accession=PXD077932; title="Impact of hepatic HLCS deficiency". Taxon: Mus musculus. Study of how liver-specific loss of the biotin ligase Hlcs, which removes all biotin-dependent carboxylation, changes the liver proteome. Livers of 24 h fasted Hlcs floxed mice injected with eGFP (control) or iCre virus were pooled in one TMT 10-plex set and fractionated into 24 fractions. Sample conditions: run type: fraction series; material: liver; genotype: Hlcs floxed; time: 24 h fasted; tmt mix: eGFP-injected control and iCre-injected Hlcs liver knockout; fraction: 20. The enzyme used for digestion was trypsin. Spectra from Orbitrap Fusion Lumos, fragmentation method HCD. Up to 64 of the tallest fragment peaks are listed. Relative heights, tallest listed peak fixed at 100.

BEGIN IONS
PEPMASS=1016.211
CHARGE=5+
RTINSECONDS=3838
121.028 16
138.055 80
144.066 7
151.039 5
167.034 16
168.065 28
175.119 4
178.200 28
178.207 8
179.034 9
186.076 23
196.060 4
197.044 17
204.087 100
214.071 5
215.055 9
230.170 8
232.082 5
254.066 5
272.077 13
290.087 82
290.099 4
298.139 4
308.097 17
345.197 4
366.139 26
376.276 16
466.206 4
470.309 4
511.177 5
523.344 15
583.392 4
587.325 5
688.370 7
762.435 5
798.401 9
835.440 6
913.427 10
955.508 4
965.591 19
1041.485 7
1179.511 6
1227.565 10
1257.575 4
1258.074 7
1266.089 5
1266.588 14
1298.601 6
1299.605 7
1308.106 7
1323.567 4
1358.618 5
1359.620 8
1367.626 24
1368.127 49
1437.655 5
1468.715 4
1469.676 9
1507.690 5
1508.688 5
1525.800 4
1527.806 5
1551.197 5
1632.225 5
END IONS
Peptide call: [+229.1629]-EGN[+2543.8526]C[+57.0215]SAQSGLAWQDC[+57.0215]DFK[+229.1629] with an M+2 precursor
Reliability: 0.90
Modifications: a TMT 6/10/11-plex tag on the N-terminus, an N-glycan of composition HexNAc4Hex5NeuGc3 on N3, carbamidomethylation on C4, carbamidomethylation on C15 and a TMT 6/10/11-plex tag on K18 | Molecular formula: C196[13C]8H318N34[15N]2O108S2 | Observed mass: 5076.019 Da (M+2 peak) | Order taken from the database: E1-S8, G9-L10, C15-D16
Labelled peaks: 138.055 ox HexNAc fragment, 144.066 ox HexNAc fragment, 168.065 ox HexNAc-2H2O, 186.076 ox HexNAc-H2O, 204.087 ox HexNAc, 230.170 cleaved tag, 290.087 ox NeuGc-H2O, 308.097 ox NeuGc, 366.139 ox HexHexNAc, 376.276 y1, 523.344 y2, 798.401 y4, 913.427 y5, 1041.485 y6, 1227.565 y7, 1266.089 Y0(2+), 1266.588 Y0(2+) M+1, 1298.601 y8, 1299.605 y8 M+1, 1367.626 Y1(2+), 1368.127 Y1(2+) M+1, 1468.715 y10